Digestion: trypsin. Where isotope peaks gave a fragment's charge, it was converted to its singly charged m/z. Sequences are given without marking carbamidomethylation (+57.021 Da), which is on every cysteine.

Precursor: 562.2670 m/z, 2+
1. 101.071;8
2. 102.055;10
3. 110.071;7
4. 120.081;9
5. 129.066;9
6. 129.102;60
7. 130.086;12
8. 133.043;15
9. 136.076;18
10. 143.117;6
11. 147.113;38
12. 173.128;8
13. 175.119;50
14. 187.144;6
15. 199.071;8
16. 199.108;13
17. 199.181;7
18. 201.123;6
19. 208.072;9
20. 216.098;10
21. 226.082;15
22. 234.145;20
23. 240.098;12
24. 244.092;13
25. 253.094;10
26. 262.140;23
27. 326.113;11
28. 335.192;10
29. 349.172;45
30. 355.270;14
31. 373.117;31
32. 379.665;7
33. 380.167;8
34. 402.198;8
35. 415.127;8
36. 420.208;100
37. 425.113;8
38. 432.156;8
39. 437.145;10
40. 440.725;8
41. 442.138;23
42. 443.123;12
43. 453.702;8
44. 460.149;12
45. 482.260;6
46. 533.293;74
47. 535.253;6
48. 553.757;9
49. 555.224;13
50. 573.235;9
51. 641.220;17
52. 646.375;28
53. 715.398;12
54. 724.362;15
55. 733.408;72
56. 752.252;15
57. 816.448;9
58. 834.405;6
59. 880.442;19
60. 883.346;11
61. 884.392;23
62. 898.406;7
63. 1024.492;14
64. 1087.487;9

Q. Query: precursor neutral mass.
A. Using (m/z − 1.00728) × 2, the mass is 1122.519 Da.

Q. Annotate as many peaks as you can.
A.
  147.113 y1 +K
  262.140 y2 +D
  349.172 y3 +S
  420.208 y4 +A
  533.293 y5 +I
  646.375 y6 +L
  733.408 y7 +S
  880.442 y8 +M(ox)
  440.725 y8 2+
  244.092 b2 +EN
  129.102 y1-H2O
  130.086 y1-NH3
  402.198 y4-H2O
  715.398 y7-H2O
  816.448 y8-CH4SO
  226.082 b2-H2O
  373.117 b3-H2O
  460.149 b4-H2O
  573.235 b5-H2O
  102.055 a1
  216.098 a2
  553.757 parent-NH3 2+
  173.128 int SL-CO
  201.123 int SL

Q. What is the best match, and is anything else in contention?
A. ENM(ox)SLIASDK
Certainty: almost certain, 99%

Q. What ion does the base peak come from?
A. The signal at m/z 420.208 is annotated y4: the last 4 residues (ASDK), charge 1+.

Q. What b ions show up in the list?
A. b2.